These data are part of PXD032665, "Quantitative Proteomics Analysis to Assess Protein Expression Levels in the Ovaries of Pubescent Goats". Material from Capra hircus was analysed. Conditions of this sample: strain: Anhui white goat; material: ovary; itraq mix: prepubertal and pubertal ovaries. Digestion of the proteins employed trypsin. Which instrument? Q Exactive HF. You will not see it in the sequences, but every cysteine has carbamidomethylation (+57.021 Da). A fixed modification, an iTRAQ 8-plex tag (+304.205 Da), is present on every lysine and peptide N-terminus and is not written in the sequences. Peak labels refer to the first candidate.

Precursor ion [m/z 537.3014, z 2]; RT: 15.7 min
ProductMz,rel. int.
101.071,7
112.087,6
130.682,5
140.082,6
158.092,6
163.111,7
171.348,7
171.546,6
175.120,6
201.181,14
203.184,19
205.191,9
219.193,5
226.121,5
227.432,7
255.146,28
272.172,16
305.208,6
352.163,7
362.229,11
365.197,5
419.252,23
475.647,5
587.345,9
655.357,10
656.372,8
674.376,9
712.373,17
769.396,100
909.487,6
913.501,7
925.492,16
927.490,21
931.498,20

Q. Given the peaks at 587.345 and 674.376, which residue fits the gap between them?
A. Difference 87.031, in line with serine (S) (residue mass 87.032).

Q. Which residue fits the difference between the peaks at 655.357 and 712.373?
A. The two peaks differ by 57.016; this matches glycine (G), residue mass 57.021.

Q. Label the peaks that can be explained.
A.
y1+ +R: 175.120
y2+ +P: 272.172
y6+: 655.357
y7+ +G: 712.373
b1+ +G: 362.229
b2+ +G: 419.252
b4+ +PA: 587.345
b5+ +S: 674.376
y1-NH3+: 158.092
y2-NH3+: 255.146
b5-H2O+: 656.372
imm. Q: 101.071
imm. R-NH3: 112.087

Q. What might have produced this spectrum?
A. GGPASQPR
Match confidence: 99%

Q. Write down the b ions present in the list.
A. b1, b2, b4 and b5.

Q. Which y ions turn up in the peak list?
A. y1, y2, y6 and y7.

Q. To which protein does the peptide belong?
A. ATP-dependent RNA helicase (DDX31, A0A452FBS9), residues 712 to 719.